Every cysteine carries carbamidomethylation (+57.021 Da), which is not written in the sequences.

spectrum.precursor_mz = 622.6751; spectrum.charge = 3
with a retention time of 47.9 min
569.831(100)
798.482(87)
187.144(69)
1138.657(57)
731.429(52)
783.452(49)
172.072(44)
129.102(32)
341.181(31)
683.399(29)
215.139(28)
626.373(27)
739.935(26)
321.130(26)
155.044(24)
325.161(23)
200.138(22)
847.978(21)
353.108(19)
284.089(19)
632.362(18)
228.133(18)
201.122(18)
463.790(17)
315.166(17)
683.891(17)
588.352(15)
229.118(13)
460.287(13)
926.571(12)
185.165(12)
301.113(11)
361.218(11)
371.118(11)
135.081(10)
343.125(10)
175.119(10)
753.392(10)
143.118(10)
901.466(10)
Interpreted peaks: 175.119 = y1 +R; 361.218 = y3 +VS; 460.287 = y4 +V; 798.482 = y7 +PIQ; 926.571 = y8 +K; 463.790 = y8 2+; 1138.657 = y10 +PD; 569.831 = y10 2+; 626.373 = y11 2+ +L; 683.399 = y12 2+ +N; 739.935 = y13 2+ +L; 783.452 = y14 2+ +S; 847.978 = y15 2+ +E; 172.072 = b2 +GN; 301.113 = b3 +E; 753.392 = b14 2+; 731.429 = y13-NH3 2+; 155.044 = b2-NH3; 284.089 = b3-NH3; 371.118 = b4-NH3; 200.138 = int LN-CO; 201.122 = int SL; 228.133 = int LN; 315.166 = int SLN; 341.181 = int PDK
Best hit: GNESLNLPDKPIQVVSR - secure
Modified residues: none
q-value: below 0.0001
Protein: Phosphate-binding protein (RAM_46195, A0A9R0P7J7)
Residues whose order the peaks leave open: G1-N2, P8-D9, P11-Q13, V15-S16

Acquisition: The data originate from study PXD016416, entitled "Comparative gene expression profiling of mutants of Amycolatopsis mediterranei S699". Species: Amycolatopsis mediterranei S699. Sample conditions: material: cells. The enzyme used for digestion was trypsin. The data come from Q Exactive.